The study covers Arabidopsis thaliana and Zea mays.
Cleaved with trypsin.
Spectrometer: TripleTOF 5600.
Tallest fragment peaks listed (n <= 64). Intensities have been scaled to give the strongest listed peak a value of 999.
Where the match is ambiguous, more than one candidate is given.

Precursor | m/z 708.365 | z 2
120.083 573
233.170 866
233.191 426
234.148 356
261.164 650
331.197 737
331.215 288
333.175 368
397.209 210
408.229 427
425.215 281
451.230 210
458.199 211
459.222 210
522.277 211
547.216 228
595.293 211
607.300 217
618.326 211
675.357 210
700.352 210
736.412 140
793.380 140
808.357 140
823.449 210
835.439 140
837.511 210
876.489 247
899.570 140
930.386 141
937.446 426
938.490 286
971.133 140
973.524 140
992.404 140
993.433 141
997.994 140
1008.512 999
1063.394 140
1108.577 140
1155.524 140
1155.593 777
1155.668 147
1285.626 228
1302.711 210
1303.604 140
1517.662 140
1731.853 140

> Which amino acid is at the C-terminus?
K = lysine.

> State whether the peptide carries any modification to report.
No, there is none to report.

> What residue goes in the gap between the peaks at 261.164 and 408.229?
Gap of 147.065 observed, consistent with residue mass 147.068 for phenylalanine (F).

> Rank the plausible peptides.
IFFANDTYLPSK, firm, 99%

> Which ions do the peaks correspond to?
120.08,imm. F
233.17,a_2
234.15,y_2
261.16,b_2
331.20,y_3
408.23,b_3
823.45,y_7
937.45,y_8
1008.51,y_9
1155.59,y_10
1285.63,y_11-NH3

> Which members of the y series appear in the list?
y2, y3, y7, y8, y9 and y10.

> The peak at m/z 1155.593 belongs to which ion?
The identity of the m/z 1155.593 peak is y_10: the last 10 residues (FANDTYLPSK), charge 1+.